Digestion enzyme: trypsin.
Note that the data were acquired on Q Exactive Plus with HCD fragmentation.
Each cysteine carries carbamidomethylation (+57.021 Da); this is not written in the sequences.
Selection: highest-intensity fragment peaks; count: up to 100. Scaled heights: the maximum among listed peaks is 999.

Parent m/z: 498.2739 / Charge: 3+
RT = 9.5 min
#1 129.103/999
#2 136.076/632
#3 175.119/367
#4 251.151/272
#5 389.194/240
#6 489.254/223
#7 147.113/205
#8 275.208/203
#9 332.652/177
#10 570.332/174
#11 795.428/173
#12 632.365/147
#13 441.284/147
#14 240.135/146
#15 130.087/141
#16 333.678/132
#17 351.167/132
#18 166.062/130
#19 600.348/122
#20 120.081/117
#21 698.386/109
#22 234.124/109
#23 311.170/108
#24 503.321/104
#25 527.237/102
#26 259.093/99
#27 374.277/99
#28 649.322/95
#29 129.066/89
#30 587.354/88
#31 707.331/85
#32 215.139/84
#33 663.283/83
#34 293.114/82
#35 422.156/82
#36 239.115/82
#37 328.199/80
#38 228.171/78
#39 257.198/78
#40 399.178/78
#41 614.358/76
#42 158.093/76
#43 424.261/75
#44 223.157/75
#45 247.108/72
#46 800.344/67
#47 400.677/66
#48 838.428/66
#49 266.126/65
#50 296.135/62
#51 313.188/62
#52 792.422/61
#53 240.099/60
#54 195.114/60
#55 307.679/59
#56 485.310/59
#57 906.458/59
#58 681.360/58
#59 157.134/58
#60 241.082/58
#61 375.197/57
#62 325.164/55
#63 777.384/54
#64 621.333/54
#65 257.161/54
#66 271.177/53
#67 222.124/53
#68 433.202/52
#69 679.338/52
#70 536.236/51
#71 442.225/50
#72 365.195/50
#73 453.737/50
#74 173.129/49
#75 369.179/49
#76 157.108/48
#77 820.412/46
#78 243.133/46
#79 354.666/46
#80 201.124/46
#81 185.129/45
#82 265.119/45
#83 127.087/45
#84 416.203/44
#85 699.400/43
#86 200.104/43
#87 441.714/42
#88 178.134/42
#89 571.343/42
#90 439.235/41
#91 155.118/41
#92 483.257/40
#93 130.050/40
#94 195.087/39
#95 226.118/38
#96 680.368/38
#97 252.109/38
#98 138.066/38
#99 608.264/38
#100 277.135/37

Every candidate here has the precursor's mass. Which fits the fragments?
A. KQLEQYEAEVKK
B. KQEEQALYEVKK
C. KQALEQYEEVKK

Which one? C, KQALEQYEEVKK. The counts of b and y ions that match are 5 for A, 5 for B and 11 for C.

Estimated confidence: 99%
Fragment ions:
y1-H2O: 129.103
y1-NH3: 130.087
imm. Y: 136.076
y1: 147.113
b2-NH3: 240.135
b2: 257.161
y2-H2O: 257.198
y2: 275.208
y5-H2O++: 307.679
b3-NH3: 311.170
QAL internal: 313.188
b3: 328.199
y3: 374.277
YEE internal: 422.156
b4-NH3: 424.261
b4: 441.284
y7-NH3++: 453.737
y4-H2O: 485.310
y4: 503.321
b5: 570.332
y5-H2O: 614.358
y5: 632.365
b6-H2O: 680.368
b6-NH3: 681.360
b6: 698.386
y6: 795.428
y7-NH3: 906.458